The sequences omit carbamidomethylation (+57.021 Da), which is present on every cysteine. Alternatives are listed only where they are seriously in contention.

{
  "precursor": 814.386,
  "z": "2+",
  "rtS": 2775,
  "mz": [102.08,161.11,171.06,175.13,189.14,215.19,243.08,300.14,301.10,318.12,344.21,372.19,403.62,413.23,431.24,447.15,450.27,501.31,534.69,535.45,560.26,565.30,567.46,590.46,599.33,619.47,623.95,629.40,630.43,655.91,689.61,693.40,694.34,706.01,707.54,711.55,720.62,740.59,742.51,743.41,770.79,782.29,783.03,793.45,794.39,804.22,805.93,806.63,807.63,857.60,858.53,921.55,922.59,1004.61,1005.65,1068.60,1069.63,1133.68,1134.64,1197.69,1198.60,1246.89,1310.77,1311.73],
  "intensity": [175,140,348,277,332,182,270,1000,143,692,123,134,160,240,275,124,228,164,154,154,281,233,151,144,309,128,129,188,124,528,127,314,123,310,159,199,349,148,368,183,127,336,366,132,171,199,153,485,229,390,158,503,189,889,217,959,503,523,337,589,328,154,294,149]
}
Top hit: STELEFDLQDM(+15.99)KR (99%)
Modifications: oxidation on M11; Molecular formula: C68H110N18O26S; Calculated mass: 1626.7559 Da; Bonds covered: 10 of 12; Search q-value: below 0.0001; Protein's organism: Toxoplasma gondii; Order taken from the database: S1-T2, M11-K12
Fragment assignments: 175.13 y1 +R; 450.27 y3 +M(+15.99)K; 565.30 y4 +D; 693.40 y5 +Q; 806.63 y6 +L; 921.55 y7 +D; 1068.60 y8 +F; 1197.69 y9 +E; 599.33 y9++; 1310.77 y10 +L; 655.91 y10++; 720.62 y11++ +E; 189.14 b2 +ST; 318.12 b3 +E; 431.24 b4 +L; 560.26 b5 +E; 707.54 b6 +F; 171.06 b2-H2O; 300.14 b3-H2O; 413.23 b4-H2O; 161.11 a2; 794.39 a7; 694.34 y5 13C; 807.63 y6 13C; 922.59 y7 13C; 1069.63 y8 13C; 1198.60 y9 13C; 1311.73 y10 13C

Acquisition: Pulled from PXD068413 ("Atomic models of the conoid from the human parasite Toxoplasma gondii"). Sample from Toxoplasma gondii. Peptides were generated by digestion with trypsin. MS/MS acquired on Orbitrap Eclipse. Fragments were measured at unit resolution, so match them within 0.5 m/z.